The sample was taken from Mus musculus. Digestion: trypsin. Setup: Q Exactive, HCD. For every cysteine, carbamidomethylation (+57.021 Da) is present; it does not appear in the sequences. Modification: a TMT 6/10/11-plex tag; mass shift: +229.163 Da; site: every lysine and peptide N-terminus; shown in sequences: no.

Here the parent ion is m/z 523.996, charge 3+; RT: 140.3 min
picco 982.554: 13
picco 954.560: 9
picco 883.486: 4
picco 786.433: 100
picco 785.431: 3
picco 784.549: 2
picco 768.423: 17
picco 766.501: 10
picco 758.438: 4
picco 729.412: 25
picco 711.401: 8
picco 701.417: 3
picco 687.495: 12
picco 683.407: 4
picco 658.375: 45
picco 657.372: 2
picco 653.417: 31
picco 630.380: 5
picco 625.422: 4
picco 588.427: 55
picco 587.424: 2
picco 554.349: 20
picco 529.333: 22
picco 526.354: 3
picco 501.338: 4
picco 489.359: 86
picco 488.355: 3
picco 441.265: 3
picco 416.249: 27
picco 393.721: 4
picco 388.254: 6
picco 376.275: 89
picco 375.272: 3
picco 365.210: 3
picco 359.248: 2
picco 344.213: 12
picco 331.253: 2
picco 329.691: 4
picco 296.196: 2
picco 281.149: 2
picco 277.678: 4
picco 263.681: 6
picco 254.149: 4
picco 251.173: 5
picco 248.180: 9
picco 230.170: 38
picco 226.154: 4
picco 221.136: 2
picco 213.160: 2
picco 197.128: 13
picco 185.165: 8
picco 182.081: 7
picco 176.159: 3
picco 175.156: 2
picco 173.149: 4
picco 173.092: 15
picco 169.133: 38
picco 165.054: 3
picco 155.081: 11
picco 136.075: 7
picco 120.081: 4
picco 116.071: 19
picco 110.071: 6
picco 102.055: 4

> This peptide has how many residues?
10 residues long.

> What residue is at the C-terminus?
K, lysine.

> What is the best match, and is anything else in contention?
WIEAGPVVLK (99%)

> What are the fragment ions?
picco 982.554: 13 [b7]
picco 954.560: 9 [a7]
picco 883.486: 4 [b6]
picco 786.433: 100 [b5]
picco 785.431: 3 [unknown]
picco 784.549: 2 [y5]
picco 768.423: 17 [b5-H2O]
picco 766.501: 10 [unknown]
picco 758.438: 4 [a5]
picco 729.412: 25 [b4]
picco 711.401: 8 [b4-H2O]
picco 701.417: 3 [a4]
picco 687.495: 12 [y4]
picco 683.407: 4 [unknown]
picco 658.375: 45 [b3]
picco 657.372: 2 [unknown]
picco 653.417: 31 [unknown]
picco 630.380: 5 [a3]
picco 625.422: 4 [unknown]
picco 588.427: 55 [y3]
picco 587.424: 2 [unknown]
picco 554.349: 20 [unknown]
picco 529.333: 22 [b2]
picco 526.354: 3 [unknown]
picco 501.338: 4 [a2]
picco 489.359: 86 [y2]
picco 488.355: 3 [unknown]
picco 441.265: 3 [unknown]
picco 416.249: 27 [b1]
picco 393.721: 4 [unknown]
picco 388.254: 6 [a1]
picco 376.275: 89 [y1]
picco 375.272: 3 [unknown]
picco 365.210: 3 [unknown]
picco 359.248: 2 [y1-NH3]
picco 344.213: 12 [unknown]
picco 331.253: 2 [unknown]
picco 329.691: 4 [unknown]
picco 296.196: 2 [internal-PVV]
picco 281.149: 2 [unknown]
picco 277.678: 4 [unknown]
picco 263.681: 6 [unknown]
picco 254.149: 4 [internal-GPV]
picco 251.173: 5 [unknown]
picco 248.180: 9 [unknown]
picco 230.170: 38 [whole tag]
picco 226.154: 4 [unknown]
picco 221.136: 2 [unknown]
picco 213.160: 2 [internal-VL]
picco 197.128: 13 [internal-PV]
picco 185.165: 8 [internal-VL-CO]
picco 182.081: 7 [unknown]
picco 176.159: 3 [unknown]
picco 175.156: 2 [unknown]
picco 173.149: 4 [unknown]
picco 173.092: 15 [unknown]
picco 169.133: 38 [internal-PV-CO]
picco 165.054: 3 [unknown]
picco 155.081: 11 [internal-GP]
picco 136.075: 7 [unknown]
picco 120.081: 4 [unknown]
picco 116.071: 19 [unknown]
picco 110.071: 6 [unknown]
picco 102.055: 4 [E immonium]

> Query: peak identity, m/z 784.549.
m/z 784.549 corresponds to y5, i.e. the last 5 residues (PVVLK), charge 1+.

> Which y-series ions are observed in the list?
y1, y2, y3, y4 and y5.